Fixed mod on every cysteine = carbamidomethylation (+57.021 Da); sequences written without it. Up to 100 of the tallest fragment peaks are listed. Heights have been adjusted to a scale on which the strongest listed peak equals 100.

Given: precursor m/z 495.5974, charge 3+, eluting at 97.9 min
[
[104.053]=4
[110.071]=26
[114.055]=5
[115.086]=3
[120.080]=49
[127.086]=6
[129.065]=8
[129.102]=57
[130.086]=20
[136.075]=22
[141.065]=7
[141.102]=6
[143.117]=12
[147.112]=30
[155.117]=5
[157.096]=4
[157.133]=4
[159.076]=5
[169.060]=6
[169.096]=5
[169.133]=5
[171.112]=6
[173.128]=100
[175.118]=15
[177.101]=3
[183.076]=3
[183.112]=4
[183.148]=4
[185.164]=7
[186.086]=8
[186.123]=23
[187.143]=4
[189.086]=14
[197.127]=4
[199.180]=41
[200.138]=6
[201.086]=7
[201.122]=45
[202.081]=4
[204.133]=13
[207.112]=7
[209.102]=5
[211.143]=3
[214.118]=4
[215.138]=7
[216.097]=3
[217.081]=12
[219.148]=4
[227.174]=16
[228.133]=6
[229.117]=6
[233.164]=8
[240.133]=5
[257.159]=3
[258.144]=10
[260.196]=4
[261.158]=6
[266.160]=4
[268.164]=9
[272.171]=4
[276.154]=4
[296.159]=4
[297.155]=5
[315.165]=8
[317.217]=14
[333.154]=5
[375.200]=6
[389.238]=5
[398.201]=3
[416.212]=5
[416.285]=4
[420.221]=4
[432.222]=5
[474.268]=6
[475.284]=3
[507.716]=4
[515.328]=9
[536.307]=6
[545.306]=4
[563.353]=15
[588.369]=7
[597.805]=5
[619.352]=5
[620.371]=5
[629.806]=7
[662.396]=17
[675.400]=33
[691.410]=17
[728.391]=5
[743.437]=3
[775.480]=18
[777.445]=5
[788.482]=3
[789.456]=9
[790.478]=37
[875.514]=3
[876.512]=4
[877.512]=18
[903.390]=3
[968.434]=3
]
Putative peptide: ILLIEHM[+15.9949]ESQQK
Confidence: very likely, 90%
Competing matches: -
Modifications: oxidation on M7; Formula: C64H109N17O21S; Calculated mass: 1483.7705 Da; Cleavages seen: 3 of 11; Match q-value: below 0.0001; Residues the ladder does not order: L3-E5, H6-Q11
Fragment ions:
104.053  imm. M
110.071  imm. H
129.102  y1-H2O+
130.086  y1-NH3+
147.112  y1+
199.180  a2+
227.174  b2+
257.159  y2-H2O+
258.144  y2-NH3+
474.268  p-CH4SO+++
507.716  y8-H2O++
597.805  y10-CH4SO++
629.806  y10++
903.390  y7+
Another precursor seems to contribute: LSNIFVIGK [z=2] - b2+ 201.122, y2+ 204.133, b3+ 315.165, y3+ 317.217, y4+ 416.285, y5+ 563.353, y7+ 790.478, y8+ 877.512

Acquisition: This one is from Sparus aurata. Conditions of this sample: material: skin mucus; treatment: hypoxia. Digest: trypsin. Acquisition was done on Q Exactive.